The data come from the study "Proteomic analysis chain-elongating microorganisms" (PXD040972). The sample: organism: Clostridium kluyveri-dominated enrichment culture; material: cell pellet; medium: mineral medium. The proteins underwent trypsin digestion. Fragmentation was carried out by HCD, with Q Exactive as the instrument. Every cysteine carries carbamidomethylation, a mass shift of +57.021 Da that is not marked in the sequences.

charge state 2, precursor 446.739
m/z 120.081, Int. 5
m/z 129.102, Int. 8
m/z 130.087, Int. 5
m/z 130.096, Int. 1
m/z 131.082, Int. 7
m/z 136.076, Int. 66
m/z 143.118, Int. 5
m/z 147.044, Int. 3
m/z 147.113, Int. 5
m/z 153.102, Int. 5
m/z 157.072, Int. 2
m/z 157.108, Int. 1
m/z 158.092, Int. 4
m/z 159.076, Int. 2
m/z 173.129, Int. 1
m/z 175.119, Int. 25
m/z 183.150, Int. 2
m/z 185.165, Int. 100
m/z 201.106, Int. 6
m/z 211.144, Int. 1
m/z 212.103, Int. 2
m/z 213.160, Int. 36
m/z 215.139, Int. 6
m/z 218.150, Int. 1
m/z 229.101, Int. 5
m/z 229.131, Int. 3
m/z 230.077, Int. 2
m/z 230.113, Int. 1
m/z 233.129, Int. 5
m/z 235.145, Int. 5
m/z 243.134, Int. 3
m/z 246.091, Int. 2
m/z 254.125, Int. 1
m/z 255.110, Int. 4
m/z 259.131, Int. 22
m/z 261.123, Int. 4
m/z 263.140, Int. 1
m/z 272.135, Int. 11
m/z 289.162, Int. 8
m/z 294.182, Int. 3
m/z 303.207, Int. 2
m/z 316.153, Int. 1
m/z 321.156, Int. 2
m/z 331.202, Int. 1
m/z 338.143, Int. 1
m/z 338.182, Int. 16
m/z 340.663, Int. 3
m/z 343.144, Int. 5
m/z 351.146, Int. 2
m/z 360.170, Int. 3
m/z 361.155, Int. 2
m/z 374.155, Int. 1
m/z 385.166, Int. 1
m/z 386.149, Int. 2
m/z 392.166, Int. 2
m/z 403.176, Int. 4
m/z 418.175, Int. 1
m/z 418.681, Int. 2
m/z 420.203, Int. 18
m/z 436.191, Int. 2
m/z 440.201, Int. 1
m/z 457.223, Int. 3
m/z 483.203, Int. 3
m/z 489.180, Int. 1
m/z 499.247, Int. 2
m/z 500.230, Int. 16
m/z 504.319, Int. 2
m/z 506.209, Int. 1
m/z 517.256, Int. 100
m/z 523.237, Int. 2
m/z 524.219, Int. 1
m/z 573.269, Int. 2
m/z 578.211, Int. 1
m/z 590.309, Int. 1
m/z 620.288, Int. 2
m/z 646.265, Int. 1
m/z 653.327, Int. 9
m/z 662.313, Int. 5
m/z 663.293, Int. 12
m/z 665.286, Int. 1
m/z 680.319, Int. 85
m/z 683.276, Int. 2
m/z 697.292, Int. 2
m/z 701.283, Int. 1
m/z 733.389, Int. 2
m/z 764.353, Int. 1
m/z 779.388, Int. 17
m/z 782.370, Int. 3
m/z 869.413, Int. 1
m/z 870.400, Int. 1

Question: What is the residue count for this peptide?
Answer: Its length is 7 residues.

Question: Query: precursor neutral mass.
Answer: Taking the proton mass 1.00728 off the m/z and then multiplying by 2 gives 891.463 Da.

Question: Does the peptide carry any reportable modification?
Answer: No, there is none to report.

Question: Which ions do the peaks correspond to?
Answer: {"175.119": "y1+ +R", "289.162": "y2+ +N", "420.203": "y3+ +M", "517.256": "y4+ +P", "259.131": "y4++", "680.319": "y5+ +Y", "340.663": "y5++", "779.388": "y6+ +V", "213.160": "b2+ +IV", "157.108": "y1-H2O+", "158.092": "y1-NH3+", "272.135": "y2-NH3+", "403.176": "y3-NH3+", "499.247": "y4-H2O+", "500.230": "y4-NH3+", "663.293": "y5-NH3+", "185.165": "a2+", "201.106": "int PM-CO", "229.101": "int PM", "233.129": "int YP-CO", "235.145": "int VY-CO", "246.091": "int MN", "261.123": "int YP", "263.140": "int VY", "343.144": "int PMN", "392.166": "int YPM", "506.209": "int YPMN", "136.076": "Imm-Y"}

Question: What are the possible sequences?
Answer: IVYPMNR
Probability correct: 99%

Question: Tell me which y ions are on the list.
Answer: y1, y2, y3, y4, y5 and y6.

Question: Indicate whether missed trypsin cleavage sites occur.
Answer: No site was missed.